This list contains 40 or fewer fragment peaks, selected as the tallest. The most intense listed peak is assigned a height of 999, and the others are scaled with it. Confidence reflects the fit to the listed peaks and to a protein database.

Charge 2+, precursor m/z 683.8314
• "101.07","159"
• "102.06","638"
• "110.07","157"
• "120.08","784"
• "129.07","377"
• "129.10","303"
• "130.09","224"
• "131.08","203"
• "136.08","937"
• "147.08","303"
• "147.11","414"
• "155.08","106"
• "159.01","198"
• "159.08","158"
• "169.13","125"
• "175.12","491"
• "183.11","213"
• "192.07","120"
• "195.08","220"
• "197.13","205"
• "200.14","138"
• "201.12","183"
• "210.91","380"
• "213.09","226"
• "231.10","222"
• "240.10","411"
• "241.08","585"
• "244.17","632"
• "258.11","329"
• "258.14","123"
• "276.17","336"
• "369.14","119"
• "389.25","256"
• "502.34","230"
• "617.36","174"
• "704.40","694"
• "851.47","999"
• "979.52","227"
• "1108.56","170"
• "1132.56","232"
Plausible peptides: {"EEEQFSDLLTR": "99%"}
Modified residues: none
Calculated mass: 1365.6412 Da
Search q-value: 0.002
From protein: Glutamate synthase [NADPH] large chain (gltA, P39812)
Residues: 454-464
Measured neutral mass: 1365.648 Da
Fragment assignments: y7 = 851.47, imm F = 120.08, y6 = 704.40, a1 = 102.06, b2-H2O = 241.08, y1 = 175.12, int(EQ-H2O) = 240.10, y2 = 276.17, int(EQ) = 258.11, y3 = 389.25, y4 = 502.34, y8 = 979.52, a2 = 231.10, y5 = 617.36, y9 = 1108.56, imm Q = 101.07

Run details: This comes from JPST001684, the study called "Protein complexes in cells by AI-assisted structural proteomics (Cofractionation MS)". Source species: Bacillus subtilis subsp. subtilis str. 168. Recorded for this sample: strain: 168. Peptides were produced with trypsin as the protease. MS/MS acquired on Q Exactive.